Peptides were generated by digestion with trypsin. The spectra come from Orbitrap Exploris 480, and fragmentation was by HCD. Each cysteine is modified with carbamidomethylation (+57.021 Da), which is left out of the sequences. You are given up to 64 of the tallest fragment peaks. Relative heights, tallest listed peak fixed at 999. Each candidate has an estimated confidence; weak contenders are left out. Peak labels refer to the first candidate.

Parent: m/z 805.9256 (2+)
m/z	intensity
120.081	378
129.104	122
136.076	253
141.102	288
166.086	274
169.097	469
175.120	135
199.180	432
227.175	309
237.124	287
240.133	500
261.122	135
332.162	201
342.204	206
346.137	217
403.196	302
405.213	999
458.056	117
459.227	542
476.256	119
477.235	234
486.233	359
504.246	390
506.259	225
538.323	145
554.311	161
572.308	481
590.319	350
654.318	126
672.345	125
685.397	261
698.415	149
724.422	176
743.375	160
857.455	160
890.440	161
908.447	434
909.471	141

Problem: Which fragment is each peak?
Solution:
166.086	y1 +F
237.124	y2 +A
405.213	y4 +PA
506.259	y5 +T
908.447	y9
227.175	b2 +II
342.204	b3 +D
590.319	b5 +FT
890.440	y9-H2O
572.308	b5-H2O
685.397	b6-H2O
199.180	a2
141.102	int PA-CO
169.097	int PA
240.133	int PAA
261.122	int PY
332.162	int PYA
403.196	int PYAA
477.235	int IDFT
504.246	int PYAAT
120.081	imm(F)
136.076	imm(Y)

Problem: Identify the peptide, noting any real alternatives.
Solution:
#1 IIDFTIPYAATPAAF [99%]

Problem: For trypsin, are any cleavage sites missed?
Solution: Missed sites: 0.

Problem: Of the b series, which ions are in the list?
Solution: b2, b3 and b5.

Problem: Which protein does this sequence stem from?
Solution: Substrate-binding component of ABC transporter (pRL110211, Q1M6H5, Rhizobium johnstonii), residues 103 to 117; number of other genes with the same peptide: 6.